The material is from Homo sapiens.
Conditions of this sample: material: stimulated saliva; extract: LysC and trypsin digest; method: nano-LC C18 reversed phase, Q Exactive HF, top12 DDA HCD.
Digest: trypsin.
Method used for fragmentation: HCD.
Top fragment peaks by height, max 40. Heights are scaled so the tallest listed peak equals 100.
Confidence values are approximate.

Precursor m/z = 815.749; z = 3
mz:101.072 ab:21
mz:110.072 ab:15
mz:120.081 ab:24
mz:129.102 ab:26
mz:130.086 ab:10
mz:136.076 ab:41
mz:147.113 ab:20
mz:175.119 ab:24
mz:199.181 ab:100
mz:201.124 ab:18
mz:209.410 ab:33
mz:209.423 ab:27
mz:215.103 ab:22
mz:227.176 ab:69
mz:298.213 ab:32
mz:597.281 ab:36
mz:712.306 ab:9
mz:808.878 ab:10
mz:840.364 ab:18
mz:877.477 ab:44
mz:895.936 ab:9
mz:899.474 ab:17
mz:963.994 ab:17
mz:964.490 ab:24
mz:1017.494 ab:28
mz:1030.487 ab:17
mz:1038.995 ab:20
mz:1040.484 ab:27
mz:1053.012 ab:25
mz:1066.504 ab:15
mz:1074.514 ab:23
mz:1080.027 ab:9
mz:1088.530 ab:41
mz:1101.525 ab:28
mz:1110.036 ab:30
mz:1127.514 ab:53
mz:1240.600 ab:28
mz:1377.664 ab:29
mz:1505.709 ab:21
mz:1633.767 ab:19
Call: LLAASQARQ[Deamidated]QHLSSLQDYMQR (confidence 50%) or LLAASQARQQ[Deamidated]HLSSLQDYMQR (confidence 45%)
Too few site-determining ions to place the modification firmly.
Precursor neutral mass: 2444.225 Da
Assignments, assuming the first:
- y_1 +R, 175.119
- y_4 +YMQ, 597.281
- y_5 +D, 712.306
- y_6 +Q, 840.364
- y_8 +SL, 1040.484
- y_9 +S, 1127.514
- y_10 +L, 1240.600
- y_11 +H, 1377.664
- y_12 +Q, 1505.709
- y_14^2 +RQ[Deamidated], 895.936
- y_17^2 +SQA, 1038.995
- y_18^2 +A, 1074.514
- y_19^2 +A, 1110.036
- b_2 +LL, 227.176
- b_3 +A, 298.213
- y_13-H2O^2, 808.878
- y_17-NH3^2, 1030.487
- y_19-NH3^2, 1101.525
- a_2, 199.181
- internal LS, 201.124
- imm(Q), 101.072
- imm(H), 110.072
- imm(Y), 136.076